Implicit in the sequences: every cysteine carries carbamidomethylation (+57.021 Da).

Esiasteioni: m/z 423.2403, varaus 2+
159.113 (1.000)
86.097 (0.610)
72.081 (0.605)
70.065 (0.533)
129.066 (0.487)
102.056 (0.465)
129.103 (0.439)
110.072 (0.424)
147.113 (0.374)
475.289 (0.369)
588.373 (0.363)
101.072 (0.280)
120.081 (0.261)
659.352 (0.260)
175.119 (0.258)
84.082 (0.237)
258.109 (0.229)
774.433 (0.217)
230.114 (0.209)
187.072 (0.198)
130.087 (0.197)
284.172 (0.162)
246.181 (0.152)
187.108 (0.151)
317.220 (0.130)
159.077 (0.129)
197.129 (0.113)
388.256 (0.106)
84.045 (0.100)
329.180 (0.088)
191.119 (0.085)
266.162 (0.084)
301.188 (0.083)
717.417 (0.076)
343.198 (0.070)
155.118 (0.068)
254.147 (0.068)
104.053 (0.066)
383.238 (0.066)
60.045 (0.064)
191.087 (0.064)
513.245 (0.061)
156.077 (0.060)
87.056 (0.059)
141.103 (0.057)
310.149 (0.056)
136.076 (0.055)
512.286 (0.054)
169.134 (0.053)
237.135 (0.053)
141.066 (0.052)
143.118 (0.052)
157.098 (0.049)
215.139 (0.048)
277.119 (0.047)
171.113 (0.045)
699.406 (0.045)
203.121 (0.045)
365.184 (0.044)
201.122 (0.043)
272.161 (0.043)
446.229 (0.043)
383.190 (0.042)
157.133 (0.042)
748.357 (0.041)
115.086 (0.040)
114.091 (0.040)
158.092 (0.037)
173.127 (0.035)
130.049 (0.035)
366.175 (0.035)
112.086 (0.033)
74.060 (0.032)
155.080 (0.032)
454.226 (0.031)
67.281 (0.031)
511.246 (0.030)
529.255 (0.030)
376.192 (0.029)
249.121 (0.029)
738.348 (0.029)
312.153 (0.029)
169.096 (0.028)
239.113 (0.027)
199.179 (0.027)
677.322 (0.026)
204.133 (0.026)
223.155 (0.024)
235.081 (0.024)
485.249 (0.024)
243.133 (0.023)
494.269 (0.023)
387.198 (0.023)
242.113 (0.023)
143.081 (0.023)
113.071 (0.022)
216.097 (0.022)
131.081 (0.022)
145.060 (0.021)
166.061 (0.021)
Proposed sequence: AGELSAAVK (0.99)
Modified residues: none; Share of listed intensity explained: 49%; Bonds covered: 8 of 8; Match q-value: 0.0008; Species: Streptomyces rimosus; Measured neutral mass: 844.466 Da
Fragment annotation: imm. S (60.045), imm. V (72.081), imm. E-H2O (84.045), imm. K-NH3 (84.082), imm. L/I (86.097), a(2)+ (101.072), imm. E (102.056), b(2)+ (129.066), y(1)-H2O+ (129.103), y(1)-NH3+ (130.087), y(1)+ (147.113), a(3)+ (230.114), y(2)+ (246.181), b(3)+ (258.109), internal LSA (272.161), y(3)+ (317.220), internal SAAV (329.180), internal LSAA (343.198), y(4)+ (388.256), y(5)+ (475.289), y(6)+ (588.373), y(7)-H2O+ (699.406), y(7)+ (717.417), y(8)+ (774.433)

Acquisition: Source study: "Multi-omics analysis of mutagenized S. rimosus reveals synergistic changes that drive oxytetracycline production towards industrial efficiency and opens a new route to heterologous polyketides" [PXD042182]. The material is from Streptomyces rimosus subsp. rimosus. Recorded for this sample: material: cells. The proteins were cleaved with trypsin. Tandem mass spectra were obtained on Q Exactive HF. Processing: isotope clusters collapsed and converted to charge 1; other peaks left as measured.